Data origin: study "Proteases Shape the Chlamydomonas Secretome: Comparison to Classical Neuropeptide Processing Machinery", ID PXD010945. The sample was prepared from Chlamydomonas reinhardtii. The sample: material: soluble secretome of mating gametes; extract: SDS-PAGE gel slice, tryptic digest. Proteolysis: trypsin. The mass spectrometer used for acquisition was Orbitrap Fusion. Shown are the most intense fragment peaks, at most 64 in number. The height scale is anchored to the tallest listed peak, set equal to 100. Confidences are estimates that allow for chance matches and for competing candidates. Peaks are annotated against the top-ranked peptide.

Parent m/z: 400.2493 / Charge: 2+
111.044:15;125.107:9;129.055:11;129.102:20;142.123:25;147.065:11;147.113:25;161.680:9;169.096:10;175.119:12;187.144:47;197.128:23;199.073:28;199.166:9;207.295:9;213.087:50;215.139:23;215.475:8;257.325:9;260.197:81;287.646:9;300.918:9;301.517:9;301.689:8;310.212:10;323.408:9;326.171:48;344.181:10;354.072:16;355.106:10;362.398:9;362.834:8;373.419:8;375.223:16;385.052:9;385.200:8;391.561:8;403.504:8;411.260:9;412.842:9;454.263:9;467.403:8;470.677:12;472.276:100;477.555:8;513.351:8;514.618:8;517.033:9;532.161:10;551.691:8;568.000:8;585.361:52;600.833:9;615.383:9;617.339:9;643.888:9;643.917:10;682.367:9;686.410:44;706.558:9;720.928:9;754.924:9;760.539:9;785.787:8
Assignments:
147.11: y1 +K
260.20: y2 +L
375.22: y3 +D
472.28: y4 +P
585.36: y5 +L
686.41: y6 +T
215.14: b2 +LT
129.10: y1-H2O
454.26: y4-H2O
197.13: b2-H2O
310.21: b3-H2O
187.14: a2
213.09: PD internal
326.17: LPD internal
First choice: LTLPDLK, 0.99
Mods: none
Chemical formula: C37H66N8O11
Monoisotopic mass: 798.4851 Da
Error: -1.3 ppm
Cleavages seen: 6 of 6
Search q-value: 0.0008
From protein: SAP domain-containing protein (CHLRE_15g635650v5, A0A0M5MUP5)
Observed mass: 798.484 Da
Order taken from the database: none